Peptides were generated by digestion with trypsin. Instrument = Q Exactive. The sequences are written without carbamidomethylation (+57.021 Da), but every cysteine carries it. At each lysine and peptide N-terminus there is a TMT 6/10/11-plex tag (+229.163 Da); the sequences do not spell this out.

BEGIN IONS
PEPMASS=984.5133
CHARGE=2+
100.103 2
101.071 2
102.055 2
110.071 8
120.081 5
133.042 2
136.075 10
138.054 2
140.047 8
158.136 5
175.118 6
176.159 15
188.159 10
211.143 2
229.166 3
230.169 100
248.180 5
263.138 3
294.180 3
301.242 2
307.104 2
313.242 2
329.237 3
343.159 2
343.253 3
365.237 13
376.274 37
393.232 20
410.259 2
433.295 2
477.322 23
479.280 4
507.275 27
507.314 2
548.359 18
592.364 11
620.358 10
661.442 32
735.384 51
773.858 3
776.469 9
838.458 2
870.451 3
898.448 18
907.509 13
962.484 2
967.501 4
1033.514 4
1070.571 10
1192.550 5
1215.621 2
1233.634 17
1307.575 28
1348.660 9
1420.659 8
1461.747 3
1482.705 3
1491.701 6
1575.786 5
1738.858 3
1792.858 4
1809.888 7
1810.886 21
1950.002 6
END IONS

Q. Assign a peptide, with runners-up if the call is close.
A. YNIDYYMDLATK
Reliability: 99%

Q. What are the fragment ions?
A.
376.274 → y_1
477.322 → y_2
548.359 → y_3
661.442 → y_4
776.469 → y_5
907.509 → y_6
1070.571 → y_7
1233.634 → y_8
1348.660 → y_9
1461.747 → y_10
1575.786 → y_11
393.232 → b_1
507.275 → b_2
620.358 → b_3
735.384 → b_4
898.448 → b_5
1192.550 → b_7
1307.575 → b_8
1420.659 → b_9
1491.701 → b_10
1215.621 → y_8-H2O
365.237 → a_1
479.280 → a_2
592.364 → a_3
870.451 → a_5
343.159 → internal-NID
136.075 → imm(Y)
230.169 → tag ion

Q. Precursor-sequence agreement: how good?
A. The calculated m/z is 984.5131, so the error is +0.2 ppm.

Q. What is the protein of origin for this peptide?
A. Pyruvate carboxylase (NEMVEDRAFT_v1g159334, A7RIZ0), residues 676 to 687.

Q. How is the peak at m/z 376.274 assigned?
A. m/z 376.274 = y_1; the last residue (K), charge 1+.

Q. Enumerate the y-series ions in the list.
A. y1, y2, y3, y4, y5, y6, y7, y8, y9, y10 and y11.